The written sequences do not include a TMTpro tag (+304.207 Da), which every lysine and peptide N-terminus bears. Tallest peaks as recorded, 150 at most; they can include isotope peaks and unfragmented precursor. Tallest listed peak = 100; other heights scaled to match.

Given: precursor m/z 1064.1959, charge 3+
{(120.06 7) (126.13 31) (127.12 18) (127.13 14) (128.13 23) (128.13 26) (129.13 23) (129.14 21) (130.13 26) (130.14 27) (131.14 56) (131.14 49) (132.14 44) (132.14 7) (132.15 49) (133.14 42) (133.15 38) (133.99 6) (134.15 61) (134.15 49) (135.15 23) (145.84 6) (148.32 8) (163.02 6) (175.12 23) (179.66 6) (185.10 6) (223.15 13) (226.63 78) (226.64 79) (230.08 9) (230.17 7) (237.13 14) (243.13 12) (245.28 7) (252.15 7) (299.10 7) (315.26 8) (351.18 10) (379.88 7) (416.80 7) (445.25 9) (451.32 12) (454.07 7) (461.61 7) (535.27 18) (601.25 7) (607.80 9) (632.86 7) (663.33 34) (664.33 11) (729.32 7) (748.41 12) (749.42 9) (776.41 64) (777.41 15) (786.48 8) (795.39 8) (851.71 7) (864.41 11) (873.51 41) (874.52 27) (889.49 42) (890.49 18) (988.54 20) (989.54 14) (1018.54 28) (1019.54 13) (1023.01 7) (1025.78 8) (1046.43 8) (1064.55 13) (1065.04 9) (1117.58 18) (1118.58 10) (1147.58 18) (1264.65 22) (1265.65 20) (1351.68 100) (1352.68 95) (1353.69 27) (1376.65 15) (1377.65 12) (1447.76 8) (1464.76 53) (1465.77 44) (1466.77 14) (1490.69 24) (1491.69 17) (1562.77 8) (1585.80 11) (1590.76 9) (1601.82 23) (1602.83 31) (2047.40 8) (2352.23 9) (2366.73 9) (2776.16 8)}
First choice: DDQILEENDNVHISFEDSVATLQVR - almost certain
Modifications: only the fixed ones
Elemental formula: C130[13C]7H217N35[15N]2O50
Mass error: -2.9 ppm
Protein: Titin (Ttn, A2ASS6)
Protein positions: 5972-5996
Organism: Mus musculus
Residues the ladder does not order: D1-D2, N8-D9, V19-V24
Explained peaks: 175.12 (y1) | 786.48 (y7) | 873.51 (y8) | 988.54 (y9) | 1117.58 (y10) | 1264.65 (y11) | 1351.68 (y12) | 1464.76 (y13) | 1601.82 (y14) | 535.27 (b2) | 663.33 (b3) | 776.41 (b4) | 889.49 (b5) | 1018.54 (b6) | 1147.58 (b7) | 1376.65 (b9) | 1490.69 (b10) | 748.41 (a4) | 230.08 (int ND) | 237.13 (int VH) | 243.13 (int LE) | 351.18 (int NVH) | 126.13 (reporter ion) | 127.12 (reporter ion) | 127.13 (reporter ion) | 128.13 (reporter ion) | 128.13 (reporter ion) | 129.13 (reporter ion) | 129.14 (reporter ion) | 130.13 (reporter ion) | 130.14 (reporter ion) | 131.14 (reporter ion) | 131.14 (reporter ion) | 132.14 (reporter ion) | 132.14 (reporter ion) | 132.15 (reporter ion) | 133.14 (reporter ion) | 133.15 (reporter ion) | 134.15 (reporter ion) | 134.15 (reporter ion) | 135.15 (reporter ion) | 664.33 (b3 iso1) | 749.42 (a4 iso1) | 777.41 (b4 iso1) | 874.52 (y8 iso1) | 890.49 (b5 iso1) | 989.54 (y9 iso1) | 1019.54 (b6 iso1) | 1118.58 (y10 iso1) | 1265.65 (y11 iso1) | 1352.68 (y12 iso1) | 1353.69 (y12 iso2) | 1377.65 (b9 iso1) | 1465.77 (y13 iso1) | 1466.77 (y13 iso2) | 1491.69 (b10 iso1) | 1602.83 (y14 iso1)

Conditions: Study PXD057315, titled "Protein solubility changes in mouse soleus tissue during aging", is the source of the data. Species sampled: Mus musculus. Sample conditions: run type: fraction series; material: soleus muscle; fraction: 42. For digestion, trypsin was used. Tandem mass spectra were obtained on Orbitrap Exploris 480 by means of HCD fragmentation.